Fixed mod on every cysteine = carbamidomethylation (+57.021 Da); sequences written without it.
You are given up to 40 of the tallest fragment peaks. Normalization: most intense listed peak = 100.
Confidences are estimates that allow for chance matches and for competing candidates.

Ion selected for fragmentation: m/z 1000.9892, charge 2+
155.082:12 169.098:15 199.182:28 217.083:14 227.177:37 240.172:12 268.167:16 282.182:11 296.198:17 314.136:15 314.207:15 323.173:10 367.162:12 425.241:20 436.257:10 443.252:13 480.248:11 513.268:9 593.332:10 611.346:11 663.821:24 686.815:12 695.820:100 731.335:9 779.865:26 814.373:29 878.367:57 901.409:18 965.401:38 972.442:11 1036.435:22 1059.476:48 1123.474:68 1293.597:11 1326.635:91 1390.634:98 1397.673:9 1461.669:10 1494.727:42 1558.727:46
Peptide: LLSEPAPGISASPSEENM(ox)R
Match probability: 99%
Modified residues: oxidation on M18
Elemental formula: C83H137N23O32S
Calculated monoisotopic mass: 1999.9521 Da
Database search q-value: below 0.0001
Protein match: Ubiquitin-conjugating enzyme E2 36 (UBC36, Q9FZ48)
Position in protein: 17-35
Measured neutral mass: 1999.964 Da
Stretches of unproven order: G8-I9, P13-R19
Fragment assignments:
- PG internal, 155.08
- PA internal, 169.10
- a(2), 199.18
- SE internal, 217.08
- b(2), 227.18
- PGI internal, 268.17
- b(3)-H2O, 296.20
- SEP internal, 314.14
- b(3), 314.21
- PAPG internal, 323.17
- b(4)-H2O, 425.24
- PAPGI internal, 436.26
- b(4), 443.25
- PGISAS internal, 513.27
- b(6)-H2O, 593.33
- b(6), 611.35
- y(13)-CH4SO 2+, 663.82
- y(13)-H2O 2+, 686.82
- y(13) 2+, 695.82
- y(14) 2+, 731.34
- y(15) 2+, 779.87
- y(7)-CH4SO, 814.37
- y(7), 878.37
- y(8)-CH4SO, 901.41
- y(8), 965.40
- y(9)-CH4SO, 972.44
- y(9), 1036.44
- y(10)-CH4SO, 1059.48
- y(10), 1123.47
- y(12), 1293.60
- y(13)-CH4SO, 1326.64
- y(13), 1390.63
- y(14)-CH4SO, 1397.67
- y(14), 1461.67
- y(15)-CH4SO, 1494.73
- y(15), 1558.73

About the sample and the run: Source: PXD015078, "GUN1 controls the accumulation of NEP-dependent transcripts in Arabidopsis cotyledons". organism=Arabidopsis thaliana. Sample conditions: strain: Col-0; genotype: wild type; material: seedlings (cotyledons); treatment: lincomycin; time: 6 days after sowing; extract: soluble protein fraction. Proteins were proteolysed with trypsin. Data acquired on Q Exactive.